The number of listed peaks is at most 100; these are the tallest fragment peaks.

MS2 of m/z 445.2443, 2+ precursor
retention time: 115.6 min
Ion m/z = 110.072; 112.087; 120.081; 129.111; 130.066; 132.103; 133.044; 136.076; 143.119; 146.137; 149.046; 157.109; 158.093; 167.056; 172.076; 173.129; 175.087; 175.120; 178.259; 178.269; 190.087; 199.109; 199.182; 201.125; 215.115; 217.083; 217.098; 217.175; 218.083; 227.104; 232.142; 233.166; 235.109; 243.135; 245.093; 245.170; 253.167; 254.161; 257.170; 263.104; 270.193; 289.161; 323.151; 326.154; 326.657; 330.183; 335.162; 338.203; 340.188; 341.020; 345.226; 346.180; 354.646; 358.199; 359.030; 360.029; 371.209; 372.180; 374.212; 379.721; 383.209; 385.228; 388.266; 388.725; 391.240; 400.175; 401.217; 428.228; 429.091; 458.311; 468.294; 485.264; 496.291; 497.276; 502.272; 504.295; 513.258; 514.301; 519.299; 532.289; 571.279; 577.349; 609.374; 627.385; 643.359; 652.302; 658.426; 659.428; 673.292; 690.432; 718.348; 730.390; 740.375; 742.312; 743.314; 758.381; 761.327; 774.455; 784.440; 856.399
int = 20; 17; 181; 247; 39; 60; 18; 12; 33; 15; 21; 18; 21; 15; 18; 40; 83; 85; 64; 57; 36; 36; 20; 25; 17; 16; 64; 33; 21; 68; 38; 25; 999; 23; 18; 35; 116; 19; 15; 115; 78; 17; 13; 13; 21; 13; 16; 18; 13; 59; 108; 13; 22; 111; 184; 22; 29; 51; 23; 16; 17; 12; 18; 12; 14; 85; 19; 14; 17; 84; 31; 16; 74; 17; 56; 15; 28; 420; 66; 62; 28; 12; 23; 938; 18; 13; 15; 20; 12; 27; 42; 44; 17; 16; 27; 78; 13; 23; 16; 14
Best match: DFIRPEI [99%]
PTMs: none
Chemical formula: C41H64N10O12
Error: +4.0 ppm
Cleavages seen: 5 of 6
Neutral mass: 888.474 Da
Ions assigned: 235.109 -> a(2); 627.385 -> y(5); 514.301 -> y(4); 120.081 -> immonium F; 263.104 -> b(2); 358.199 -> y(3); 758.381 -> b(6); 270.193 -> IR internal; 496.291 -> y(4)-18; 227.104 -> PE internal; 532.289 -> b(4); 132.103 -> y(1); 730.390 -> a(6); 199.109 -> PE-28 internal; 243.135 -> y(2)-18; 774.455 -> y(6); 609.374 -> y(5)-18; 254.161 -> RP internal; 245.093 -> b(2)-18; 497.276 -> y(4)-17; 740.375 -> b(6)-18; 112.087 -> immonium R-17; 504.295 -> a(4); 340.188 -> y(3)-18

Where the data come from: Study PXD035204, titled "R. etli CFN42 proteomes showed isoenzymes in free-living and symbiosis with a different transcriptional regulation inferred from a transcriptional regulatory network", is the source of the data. Origin (species): Rhizobium etli CFN 42. Sample details: strain: CFN42; material: bacteroids from root nodules; setting: symbiosis with Phaseolus vulgaris; time: 18 days post-inoculation. The digesting enzyme was trypsin. MS instrument: LTQ | fragmentation: HCD.